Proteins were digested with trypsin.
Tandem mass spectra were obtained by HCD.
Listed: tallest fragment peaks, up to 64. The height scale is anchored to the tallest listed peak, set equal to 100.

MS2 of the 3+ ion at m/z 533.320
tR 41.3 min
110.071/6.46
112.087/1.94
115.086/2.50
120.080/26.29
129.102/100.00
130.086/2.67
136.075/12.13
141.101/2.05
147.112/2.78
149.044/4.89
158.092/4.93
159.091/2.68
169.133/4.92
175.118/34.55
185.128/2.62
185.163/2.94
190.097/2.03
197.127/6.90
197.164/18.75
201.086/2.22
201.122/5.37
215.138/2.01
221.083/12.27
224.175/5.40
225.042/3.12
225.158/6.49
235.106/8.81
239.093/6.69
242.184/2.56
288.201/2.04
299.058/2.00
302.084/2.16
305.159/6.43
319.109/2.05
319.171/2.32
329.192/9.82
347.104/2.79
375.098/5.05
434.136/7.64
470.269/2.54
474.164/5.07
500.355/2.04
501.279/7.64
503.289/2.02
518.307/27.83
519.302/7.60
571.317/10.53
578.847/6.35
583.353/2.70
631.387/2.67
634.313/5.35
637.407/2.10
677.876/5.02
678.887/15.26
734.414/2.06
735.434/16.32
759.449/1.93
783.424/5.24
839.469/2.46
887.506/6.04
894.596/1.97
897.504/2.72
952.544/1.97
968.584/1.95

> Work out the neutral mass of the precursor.
By the relation M = (m/z − 1.00728) × 3, M is 1596.938 Da.

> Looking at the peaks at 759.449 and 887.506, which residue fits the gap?
The residue mass of glutamine (Q) is 128.059, which matches the gap of 128.057.

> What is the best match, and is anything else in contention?
KLAEIRQQIPVFR
Match confidence: high

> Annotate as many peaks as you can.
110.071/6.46 ?
112.087/1.94 immonium R-NH3
115.086/2.50 ?
120.080/26.29 immonium F
129.102/100.00 ?
130.086/2.67 ?
136.075/12.13 ?
141.101/2.05 ?
147.112/2.78 ?
149.044/4.89 ?
158.092/4.93 y1-NH3
159.091/2.68 ?
169.133/4.92 ?
175.118/34.55 y1
185.128/2.62 ?
185.163/2.94 ?
190.097/2.03 ?
197.127/6.90 ?
197.164/18.75 ?
201.086/2.22 ?
201.122/5.37 ?
215.138/2.01 ?
221.083/12.27 ?
224.175/5.40 b2-H2O
225.042/3.12 ?
225.158/6.49 b2-NH3
235.106/8.81 ?
239.093/6.69 ?
242.184/2.56 b2
288.201/2.04 ?
299.058/2.00 ?
302.084/2.16 ?
305.159/6.43 y2-NH3
319.109/2.05 ?
319.171/2.32 ?
329.192/9.82 ?
347.104/2.79 ?
375.098/5.05 ?
434.136/7.64 ?
470.269/2.54 int. AEIR
474.164/5.07 ?
500.355/2.04 ?
501.279/7.64 y4-NH3
503.289/2.02 ?
518.307/27.83 y4
519.302/7.60 ?
571.317/10.53 ?
578.847/6.35 y9^2+
583.353/2.70 ?
631.387/2.67 y5
634.313/5.35 ?
637.407/2.10 ?
677.876/5.02 ?
678.887/15.26 y11^2+
734.414/2.06 ?
735.434/16.32 y12^2+
759.449/1.93 y6
783.424/5.24 ?
839.469/2.46 ?
887.506/6.04 y7
894.596/1.97 ?
897.504/2.72 ?
952.544/1.97 ?
968.584/1.95 ?

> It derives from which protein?
Omega-amidase NIT2 (NIT2, Q9NQR4), residues 250 to 262.

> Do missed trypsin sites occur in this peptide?
2, on the C-terminal side of K1 and R6.

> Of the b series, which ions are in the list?
b2.

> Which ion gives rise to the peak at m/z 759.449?
The signal at m/z 759.449 is annotated y6: the last 6 residues (QIPVFR), charge 1+.